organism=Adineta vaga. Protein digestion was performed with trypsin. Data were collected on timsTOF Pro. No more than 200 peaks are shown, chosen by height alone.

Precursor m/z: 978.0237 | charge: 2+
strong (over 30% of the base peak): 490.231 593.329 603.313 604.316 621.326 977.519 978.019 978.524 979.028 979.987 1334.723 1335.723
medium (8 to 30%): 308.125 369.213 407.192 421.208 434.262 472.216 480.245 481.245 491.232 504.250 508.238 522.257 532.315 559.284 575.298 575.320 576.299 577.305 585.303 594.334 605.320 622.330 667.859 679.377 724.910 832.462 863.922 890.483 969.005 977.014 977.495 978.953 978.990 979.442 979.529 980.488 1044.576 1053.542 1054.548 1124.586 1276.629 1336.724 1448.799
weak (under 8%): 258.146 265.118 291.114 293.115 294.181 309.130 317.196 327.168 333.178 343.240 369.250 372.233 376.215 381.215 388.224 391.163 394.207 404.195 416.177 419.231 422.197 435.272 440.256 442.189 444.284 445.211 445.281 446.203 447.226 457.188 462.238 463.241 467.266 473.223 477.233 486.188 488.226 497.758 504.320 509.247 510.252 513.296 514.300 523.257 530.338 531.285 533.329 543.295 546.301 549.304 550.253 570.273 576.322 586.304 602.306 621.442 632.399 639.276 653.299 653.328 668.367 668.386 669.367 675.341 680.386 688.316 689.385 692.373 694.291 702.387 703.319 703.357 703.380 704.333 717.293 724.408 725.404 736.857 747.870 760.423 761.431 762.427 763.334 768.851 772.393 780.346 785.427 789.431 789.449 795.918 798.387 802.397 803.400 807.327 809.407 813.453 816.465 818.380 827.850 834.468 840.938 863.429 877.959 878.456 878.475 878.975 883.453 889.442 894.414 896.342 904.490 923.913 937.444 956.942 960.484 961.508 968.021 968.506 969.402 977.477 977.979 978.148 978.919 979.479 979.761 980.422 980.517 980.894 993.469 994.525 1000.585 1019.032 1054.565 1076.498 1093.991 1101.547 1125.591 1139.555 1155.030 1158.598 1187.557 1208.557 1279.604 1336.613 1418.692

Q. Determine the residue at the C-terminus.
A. Lysine (K)

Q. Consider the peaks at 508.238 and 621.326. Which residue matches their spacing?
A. Between the peaks lies a gap of 113.088, matching leucine or isoleucine (L/I), for which the residue mass is 113.084.

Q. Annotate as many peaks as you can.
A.
| m/z | ion |
|---|---|
| 434.26 | y4 |
| 533.33 | y5 +V |
| 632.40 | y6 +V |
| 890.48 | y8 +EE |
| 1053.54 | y9 +Y |
| 1124.59 | y10 +A |
| 1334.72 | y12 +PL |
| 667.86 | y12(2+) |
| 724.41 | y13(2+) +L |
| 877.96 | y16(2+) +GSY |
| 258.15 | b3 +TVG |
| 508.24 | b5 +SY |
| 621.33 | b6 +L |
| 840.94 | y15-NH3(2+) |
| 327.17 | b4-H2O |
| 490.23 | b5-H2O |
| 603.31 | b6-H2O |
| 813.45 | b8-H2O |
| 480.25 | a5 |
| 593.33 | a6 |
| 978.02 | p(2+) |
| 308.13 | internal GSY |
| 407.19 | internal VGSY |
| 421.21 | internal GSYL |
| 477.23 | internal LAYE |
| 309.13 | internal GSY M+1 |
| 481.25 | a5 M+1 |
| 491.23 | b5-H2O M+1 |
| 594.33 | a6 M+1 |
| 604.32 | b6-H2O M+1 |
| 605.32 | b6-H2O M+2 |
| 622.33 | b6 M+1 |
| 878.46 | y16(2+) M+1 |
| 978.52 | p(2+) M+1 |
| 1054.55 | y9 M+1 |
| 1125.59 | y10 M+1 |
| 1335.72 | y12 M+1 |
| 1336.72 | y12 M+2 |

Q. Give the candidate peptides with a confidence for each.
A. TVGSYLPLAYEEVVSTVK [99%]

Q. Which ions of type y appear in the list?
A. y4, y5, y6, y8, y9, y10, y12, y13 and y16.

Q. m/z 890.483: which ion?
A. That peak, m/z 890.483, is y8: the last 8 residues (EEVVSTVK), charge 1+.